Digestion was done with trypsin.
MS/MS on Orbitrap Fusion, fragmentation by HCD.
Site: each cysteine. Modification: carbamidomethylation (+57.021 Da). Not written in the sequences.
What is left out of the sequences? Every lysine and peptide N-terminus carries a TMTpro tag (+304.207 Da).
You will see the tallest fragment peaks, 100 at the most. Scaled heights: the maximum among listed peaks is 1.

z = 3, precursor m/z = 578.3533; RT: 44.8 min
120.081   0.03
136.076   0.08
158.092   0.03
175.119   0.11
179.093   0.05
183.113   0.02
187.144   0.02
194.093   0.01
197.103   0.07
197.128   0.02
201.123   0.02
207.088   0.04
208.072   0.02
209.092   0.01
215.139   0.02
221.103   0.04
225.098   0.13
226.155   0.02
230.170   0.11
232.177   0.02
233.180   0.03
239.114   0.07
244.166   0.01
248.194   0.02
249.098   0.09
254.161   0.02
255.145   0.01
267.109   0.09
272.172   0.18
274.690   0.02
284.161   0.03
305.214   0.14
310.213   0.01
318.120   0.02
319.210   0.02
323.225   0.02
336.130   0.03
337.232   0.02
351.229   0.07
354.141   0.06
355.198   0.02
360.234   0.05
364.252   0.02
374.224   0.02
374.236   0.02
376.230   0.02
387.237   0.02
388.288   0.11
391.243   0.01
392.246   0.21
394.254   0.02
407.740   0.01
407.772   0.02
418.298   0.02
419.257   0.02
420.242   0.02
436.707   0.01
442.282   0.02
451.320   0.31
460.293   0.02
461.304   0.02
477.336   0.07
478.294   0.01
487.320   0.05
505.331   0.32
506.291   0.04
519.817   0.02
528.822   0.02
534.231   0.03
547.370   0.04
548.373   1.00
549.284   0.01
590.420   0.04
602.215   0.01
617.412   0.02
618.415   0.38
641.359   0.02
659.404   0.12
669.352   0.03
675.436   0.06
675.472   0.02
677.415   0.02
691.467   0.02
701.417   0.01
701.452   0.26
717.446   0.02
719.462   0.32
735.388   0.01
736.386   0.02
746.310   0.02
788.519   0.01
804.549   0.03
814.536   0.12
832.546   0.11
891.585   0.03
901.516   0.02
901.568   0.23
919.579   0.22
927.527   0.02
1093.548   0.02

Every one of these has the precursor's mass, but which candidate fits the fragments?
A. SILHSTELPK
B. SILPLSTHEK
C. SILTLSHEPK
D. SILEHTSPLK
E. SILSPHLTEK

C, which is SILTLSHEPK. Tally of matched b and y ions: 6 for A, 4 for B, 12 for C, 4 for D and 4 for E.

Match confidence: 99%
Assigned peaks: 183.113 (LS-H2O internal), 187.144 (LT-CO internal), 197.103 (SH-CO internal), 197.128 (LT-H2O internal), 201.123 (LS internal), 207.088 (SH-H2O internal), 215.139 (LT internal), 225.098 (SH internal), 239.114 (HE-CO internal), 249.098 (HE-H2O internal), 267.109 (HE internal), 274.690 (y2^2+), 305.214 (whole tag), 336.130 (SHE-H2O internal), 354.141 (SHE internal), 364.252 (a1), 392.246 (b1), 407.740 (y4^2+), 451.320 (y1), 477.336 (a2), 487.320 (b2-H2O), 505.331 (b2), 519.817 (b7-H2O^2+), 528.822 (b7^2+), 548.373 (y2), 590.420 (a3), 618.415 (b3), 659.404 (y3-H2O), 677.415 (y3), 691.467 (a4), 701.452 (b4-H2O), 719.462 (b4), 804.549 (a5), 814.536 (b5-H2O), 832.546 (b5), 891.585 (a6), 901.568 (b6-H2O), 919.579 (b6)